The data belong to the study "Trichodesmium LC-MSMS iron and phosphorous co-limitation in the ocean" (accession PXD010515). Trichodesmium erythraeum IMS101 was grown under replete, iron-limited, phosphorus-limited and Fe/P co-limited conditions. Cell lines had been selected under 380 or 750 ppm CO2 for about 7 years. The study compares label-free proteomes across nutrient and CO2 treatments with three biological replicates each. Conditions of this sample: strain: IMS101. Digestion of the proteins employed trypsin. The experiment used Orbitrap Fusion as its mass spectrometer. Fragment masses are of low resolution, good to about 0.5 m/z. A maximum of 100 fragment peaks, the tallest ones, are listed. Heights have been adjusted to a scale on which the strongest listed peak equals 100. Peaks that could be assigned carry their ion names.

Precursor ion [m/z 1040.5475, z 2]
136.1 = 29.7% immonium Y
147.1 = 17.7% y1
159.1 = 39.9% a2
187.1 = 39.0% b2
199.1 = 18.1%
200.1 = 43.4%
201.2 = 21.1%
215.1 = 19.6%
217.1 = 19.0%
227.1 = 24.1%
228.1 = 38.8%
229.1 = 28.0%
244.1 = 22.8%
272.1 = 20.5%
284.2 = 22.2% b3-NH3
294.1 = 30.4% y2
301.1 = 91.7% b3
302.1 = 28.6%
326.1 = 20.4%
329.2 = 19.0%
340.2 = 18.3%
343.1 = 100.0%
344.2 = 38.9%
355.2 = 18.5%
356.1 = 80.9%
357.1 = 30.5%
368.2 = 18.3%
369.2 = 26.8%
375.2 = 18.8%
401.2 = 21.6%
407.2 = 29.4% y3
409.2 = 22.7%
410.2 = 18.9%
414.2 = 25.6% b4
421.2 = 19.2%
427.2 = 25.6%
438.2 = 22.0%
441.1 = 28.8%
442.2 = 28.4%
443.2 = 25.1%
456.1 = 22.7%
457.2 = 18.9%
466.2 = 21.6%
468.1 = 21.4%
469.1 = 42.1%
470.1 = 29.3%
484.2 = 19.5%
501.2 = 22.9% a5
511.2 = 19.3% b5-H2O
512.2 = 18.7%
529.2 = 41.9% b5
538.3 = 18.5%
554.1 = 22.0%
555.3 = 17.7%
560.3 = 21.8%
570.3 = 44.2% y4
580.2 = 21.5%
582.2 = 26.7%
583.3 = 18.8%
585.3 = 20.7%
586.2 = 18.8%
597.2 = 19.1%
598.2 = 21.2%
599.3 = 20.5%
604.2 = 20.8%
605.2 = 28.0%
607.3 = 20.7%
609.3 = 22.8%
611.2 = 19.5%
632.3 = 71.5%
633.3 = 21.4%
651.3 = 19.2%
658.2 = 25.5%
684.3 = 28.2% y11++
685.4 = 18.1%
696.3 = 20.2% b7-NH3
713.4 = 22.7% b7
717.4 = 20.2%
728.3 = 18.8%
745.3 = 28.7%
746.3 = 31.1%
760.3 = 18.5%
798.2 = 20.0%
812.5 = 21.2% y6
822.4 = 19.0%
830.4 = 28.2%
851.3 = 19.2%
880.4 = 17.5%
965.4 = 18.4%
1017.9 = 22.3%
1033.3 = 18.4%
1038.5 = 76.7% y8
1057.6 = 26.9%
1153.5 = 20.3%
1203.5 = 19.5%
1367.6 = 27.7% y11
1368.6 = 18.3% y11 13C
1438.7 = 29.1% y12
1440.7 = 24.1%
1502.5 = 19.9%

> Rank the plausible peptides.
SVNIDIASELPEELYIFK
Confidence: 0.99
Could also be: none in contention

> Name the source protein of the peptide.
Uncharacterized protein (Tery_0545, Q118S9), residues 152 to 169.

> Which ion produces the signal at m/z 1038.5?
The signal at m/z 1038.5 corresponds to y8, namely the last 8 residues (PEELYIFK), charge 1+.

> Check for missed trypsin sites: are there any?
It has none.

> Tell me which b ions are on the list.
b2, b3, b4, b5 and b7.